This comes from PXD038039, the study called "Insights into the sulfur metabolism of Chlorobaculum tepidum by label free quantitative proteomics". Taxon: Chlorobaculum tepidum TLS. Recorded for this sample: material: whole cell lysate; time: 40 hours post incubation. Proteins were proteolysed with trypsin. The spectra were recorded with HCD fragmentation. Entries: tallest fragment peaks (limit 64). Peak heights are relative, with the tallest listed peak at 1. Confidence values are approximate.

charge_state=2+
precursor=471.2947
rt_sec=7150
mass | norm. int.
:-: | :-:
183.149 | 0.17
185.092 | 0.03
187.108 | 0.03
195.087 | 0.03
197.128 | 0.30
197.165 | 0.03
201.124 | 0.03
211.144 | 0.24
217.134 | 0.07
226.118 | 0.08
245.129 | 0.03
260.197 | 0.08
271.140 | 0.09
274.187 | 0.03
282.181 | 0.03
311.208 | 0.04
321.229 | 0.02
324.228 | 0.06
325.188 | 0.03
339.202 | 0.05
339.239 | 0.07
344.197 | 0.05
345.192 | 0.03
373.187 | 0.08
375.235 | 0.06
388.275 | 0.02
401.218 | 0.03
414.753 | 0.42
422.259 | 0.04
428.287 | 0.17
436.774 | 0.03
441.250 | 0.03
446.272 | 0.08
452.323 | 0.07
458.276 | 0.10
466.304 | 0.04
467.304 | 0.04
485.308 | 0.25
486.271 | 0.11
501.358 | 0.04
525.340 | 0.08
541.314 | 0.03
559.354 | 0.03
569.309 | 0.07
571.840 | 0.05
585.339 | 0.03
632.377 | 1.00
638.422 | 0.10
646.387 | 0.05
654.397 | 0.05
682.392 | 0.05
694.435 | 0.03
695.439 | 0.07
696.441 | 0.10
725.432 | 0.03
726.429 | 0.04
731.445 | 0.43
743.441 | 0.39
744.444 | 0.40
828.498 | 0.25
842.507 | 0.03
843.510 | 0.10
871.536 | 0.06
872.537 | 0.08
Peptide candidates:
- IPVFGPALK (very strong, 99%)
Theoretical neutral mass: 940.5746 Da
Intensity explained: 56%
Bond coverage: 6 of 8
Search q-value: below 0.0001
From protein: 1-acyl-sn-glycerol-3-phosphate acyltransferase (plsC, Q8KAW5)
Protein positions: 103-111
Organism: Chlorobaculum tepidum
Precursor neutral mass: 940.575 Da
Order not fixed by the main ion series: P6-A7, L8-K9
Annotated peaks: y2 +LK = 260.20, y4 +PA = 428.29, y5 +G = 485.31, y6 +F = 632.38, y7 +V = 731.45, y8 +P = 828.50, y8++ = 414.75, b2 +IP = 211.14, b7 = 682.39, a2 = 183.15, a7 = 654.40, PV internal = 197.13, GPA internal = 226.12, PAL internal = 282.18, GPAL internal = 339.20, PVF internal = 344.20, FGPA internal = 373.19, PVFG internal = 401.22, PVFGPA internal = 569.31